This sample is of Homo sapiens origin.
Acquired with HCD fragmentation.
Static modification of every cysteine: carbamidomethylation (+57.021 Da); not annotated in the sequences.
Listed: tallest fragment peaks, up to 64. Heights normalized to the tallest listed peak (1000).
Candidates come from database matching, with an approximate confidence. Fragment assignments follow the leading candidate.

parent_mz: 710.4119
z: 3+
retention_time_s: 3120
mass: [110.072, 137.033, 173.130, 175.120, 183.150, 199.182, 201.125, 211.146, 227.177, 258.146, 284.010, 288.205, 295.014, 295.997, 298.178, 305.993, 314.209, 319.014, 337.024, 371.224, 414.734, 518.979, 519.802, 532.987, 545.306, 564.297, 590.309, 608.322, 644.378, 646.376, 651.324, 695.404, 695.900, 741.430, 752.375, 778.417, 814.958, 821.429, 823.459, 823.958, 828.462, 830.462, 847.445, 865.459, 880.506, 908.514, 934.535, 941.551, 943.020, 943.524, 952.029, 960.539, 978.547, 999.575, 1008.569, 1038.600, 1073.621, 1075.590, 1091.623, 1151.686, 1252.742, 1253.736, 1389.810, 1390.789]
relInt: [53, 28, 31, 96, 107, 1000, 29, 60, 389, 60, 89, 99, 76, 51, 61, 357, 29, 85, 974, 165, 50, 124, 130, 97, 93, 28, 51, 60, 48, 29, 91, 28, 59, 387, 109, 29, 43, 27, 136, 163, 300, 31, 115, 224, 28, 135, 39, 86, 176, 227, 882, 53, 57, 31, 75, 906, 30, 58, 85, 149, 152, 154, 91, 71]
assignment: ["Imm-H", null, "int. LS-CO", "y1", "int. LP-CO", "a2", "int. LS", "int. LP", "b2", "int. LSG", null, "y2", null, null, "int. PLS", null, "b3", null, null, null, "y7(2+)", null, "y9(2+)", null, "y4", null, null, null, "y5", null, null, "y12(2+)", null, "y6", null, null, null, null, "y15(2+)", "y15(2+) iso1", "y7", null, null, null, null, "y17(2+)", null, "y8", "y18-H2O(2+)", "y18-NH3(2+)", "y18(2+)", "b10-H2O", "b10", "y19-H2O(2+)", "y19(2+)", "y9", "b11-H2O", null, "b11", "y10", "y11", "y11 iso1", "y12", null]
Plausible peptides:
- LLSGLGQAHTLPLSPVQELR [firm]
Mods: none; Bond coverage: 15 of 19; From protein: Ras and Rab interactor 1 (RIN1, Q13671); Neutral mass: 2128.214 Da